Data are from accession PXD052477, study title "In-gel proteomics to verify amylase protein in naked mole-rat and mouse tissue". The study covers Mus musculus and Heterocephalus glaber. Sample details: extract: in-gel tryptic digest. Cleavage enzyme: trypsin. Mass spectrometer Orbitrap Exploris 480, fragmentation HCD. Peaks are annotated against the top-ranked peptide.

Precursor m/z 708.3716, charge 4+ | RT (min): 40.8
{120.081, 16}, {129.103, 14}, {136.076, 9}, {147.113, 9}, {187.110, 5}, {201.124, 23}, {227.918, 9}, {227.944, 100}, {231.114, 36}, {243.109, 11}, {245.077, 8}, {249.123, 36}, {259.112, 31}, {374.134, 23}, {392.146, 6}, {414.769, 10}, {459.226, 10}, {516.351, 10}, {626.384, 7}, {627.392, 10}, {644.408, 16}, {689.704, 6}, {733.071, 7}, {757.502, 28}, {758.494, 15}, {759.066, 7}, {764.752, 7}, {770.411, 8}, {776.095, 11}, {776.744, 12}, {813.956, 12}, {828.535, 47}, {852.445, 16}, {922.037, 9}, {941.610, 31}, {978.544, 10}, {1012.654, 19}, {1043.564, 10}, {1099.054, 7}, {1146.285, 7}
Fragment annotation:
- y1, 147.113
- y4, 516.351
- y5, 644.408
- y6, 757.502
- y7, 828.535
- y7²⁺, 414.769
- y8, 941.610
- y9, 1012.654
- y14²⁺, 813.956
- y17²⁺, 978.544
- y20³⁺, 776.095
- b3, 392.146
- y1-H2O, 129.103
- y5-NH3, 627.392
- y11-H2O²⁺, 626.384
- b2-H2O, 259.112
- b3-H2O, 374.134
- a2, 249.123
- NQ internal, 243.109
- ED internal, 245.077
- imm(F), 120.081
Possible sequences:
- EFDINQQNSKIEDEQALALQLQKK 90%
PTMs: none; Elemental formula: C122H200N34O43; Monoisotopic mass: 2829.4509 Da; Mass error: +2.3 ppm; Intensity explained: 55%; Backbone bonds with an ion: 11 of 23; Measured neutral mass: 2829.457 Da